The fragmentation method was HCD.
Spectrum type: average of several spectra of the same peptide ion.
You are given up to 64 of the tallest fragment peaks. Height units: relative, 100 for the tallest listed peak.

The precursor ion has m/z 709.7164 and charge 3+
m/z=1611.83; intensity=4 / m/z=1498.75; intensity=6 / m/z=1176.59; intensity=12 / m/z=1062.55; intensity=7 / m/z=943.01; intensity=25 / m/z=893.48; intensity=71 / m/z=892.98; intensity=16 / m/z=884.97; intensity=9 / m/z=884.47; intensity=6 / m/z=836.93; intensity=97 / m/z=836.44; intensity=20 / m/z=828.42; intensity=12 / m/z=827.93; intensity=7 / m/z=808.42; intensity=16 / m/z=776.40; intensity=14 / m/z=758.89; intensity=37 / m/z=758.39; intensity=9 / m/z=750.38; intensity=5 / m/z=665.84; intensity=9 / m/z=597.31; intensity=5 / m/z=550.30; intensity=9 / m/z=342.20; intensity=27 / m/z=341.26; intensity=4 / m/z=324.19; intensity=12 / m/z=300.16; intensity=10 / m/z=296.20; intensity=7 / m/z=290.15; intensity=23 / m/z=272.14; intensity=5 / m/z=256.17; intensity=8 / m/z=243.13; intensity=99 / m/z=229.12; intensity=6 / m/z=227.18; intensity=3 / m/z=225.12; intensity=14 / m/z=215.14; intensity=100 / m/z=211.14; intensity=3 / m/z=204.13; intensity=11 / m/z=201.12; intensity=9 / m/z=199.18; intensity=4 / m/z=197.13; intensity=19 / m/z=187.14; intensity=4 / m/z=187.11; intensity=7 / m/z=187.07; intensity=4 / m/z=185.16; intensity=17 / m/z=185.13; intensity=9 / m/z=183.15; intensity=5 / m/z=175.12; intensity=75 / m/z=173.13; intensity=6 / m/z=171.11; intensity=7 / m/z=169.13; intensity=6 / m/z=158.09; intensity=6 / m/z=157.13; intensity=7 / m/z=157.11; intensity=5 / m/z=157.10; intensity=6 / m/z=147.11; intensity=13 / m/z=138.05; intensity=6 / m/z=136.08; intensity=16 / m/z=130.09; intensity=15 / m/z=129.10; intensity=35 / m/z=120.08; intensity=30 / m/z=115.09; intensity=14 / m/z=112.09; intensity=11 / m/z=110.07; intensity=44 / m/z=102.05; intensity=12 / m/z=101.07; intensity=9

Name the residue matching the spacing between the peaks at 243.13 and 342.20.
The step is 99.07; valine (V) has residue mass 99.07 and matches it.

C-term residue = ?
R = arginine.

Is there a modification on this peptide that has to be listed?
Yes - deamidation on N17.

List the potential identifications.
{"ELVLGVVSHNFRPEFIN[+0.9840]R": "almost certain"}

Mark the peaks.
  102.05 a1
  110.07 imm H
  112.09 imm R-NH3
  120.08 imm F
  129.10 internal-GV-CO
  157.10 internal-GV
  157.11 y1-H2O
  158.09 y1-NH3
  171.11 internal-LG
  175.12 y1
  187.11 internal-VS
  201.12 internal-IN[+0.9840]-CO
  215.14 a2
  225.12 b2-H2O
  229.12 internal-IN[+0.9840]
  243.13 b2
  256.17 internal-GVV
  272.14 y2-H2O
  290.15 y2
  324.19 b3-H2O
  342.20 b3
  550.30 y4
  597.31 y9^2
  665.84 y10^2
  750.38 y12-NH3^2
  758.89 y12^2
  776.40 y6
  808.42 y13^2
  827.93 y14-H2O^2
  828.42 y14-NH3^2
  836.93 y14^2
  884.47 y15-H2O^2
  884.97 y15-NH3^2
  893.48 y15^2
  943.01 y16^2
  1062.55 y8-NH3
  1176.59 y9-NH3
  1498.75 y12-H2O

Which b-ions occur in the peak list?
b2 and b3.

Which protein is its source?
Chaperone protein ClpB (clpB, P63284), residues 739 to 756.